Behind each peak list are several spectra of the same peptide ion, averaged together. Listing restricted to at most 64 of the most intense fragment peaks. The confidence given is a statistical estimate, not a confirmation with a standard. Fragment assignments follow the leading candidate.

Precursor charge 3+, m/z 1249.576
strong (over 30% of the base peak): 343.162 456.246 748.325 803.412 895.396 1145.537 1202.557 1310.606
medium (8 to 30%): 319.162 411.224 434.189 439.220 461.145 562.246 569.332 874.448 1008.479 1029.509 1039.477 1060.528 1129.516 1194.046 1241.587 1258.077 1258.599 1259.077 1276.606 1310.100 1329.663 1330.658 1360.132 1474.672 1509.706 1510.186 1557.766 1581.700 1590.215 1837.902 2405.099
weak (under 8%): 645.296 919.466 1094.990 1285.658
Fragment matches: 343.162 = b3+ | 456.246 = b4+ | 1202.557 = y21++ | 748.325 = y6+ | 895.396 = y7+ | 1145.537 = y9+ | 1310.606 = y23++ M+1 | 1008.479 = y8+ | 1258.599 = y22-NH3++ M+1 | 461.145 = int(C(cam)AND) | 1194.046 = y21-NH3++ | 319.162 = y3+ | 434.189 = y4+ | 569.332 = b5+ | 562.246 = y5+ | 1310.100 = y23++ | 1510.186 = y27++ M+1 | 1509.706 = y27++ | 1039.477 = y18++ | 1330.658 = y11+ M+1 | 1557.766 = y13+ | 1258.077 = y22-NH3++ | 1329.663 = y11+ | 439.220 = b4-NH3+ | 1241.587 = y10-NH3+ | 645.296 = int(PTQGFN) | 1094.990 = y19-NH3++
Best hit: NLDLIC(cam)ANDVSQPTQGFNSDNNALHLFWQDGDK
P(correct): 0.99
Modified residues: carbamidomethylation on C6; Calculated monoisotopic mass: 3745.7067 Da; Backbone bonds with an ion: 16 of 32; Protein match: Coenzyme A biosynthesis bifunctional protein CoaBC (coaBC, P0ABQ0); Residues: 346-378; Organism: Escherichia coli

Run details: The sample analysed here came from Escherichia coli. Ions fragmented via HCD.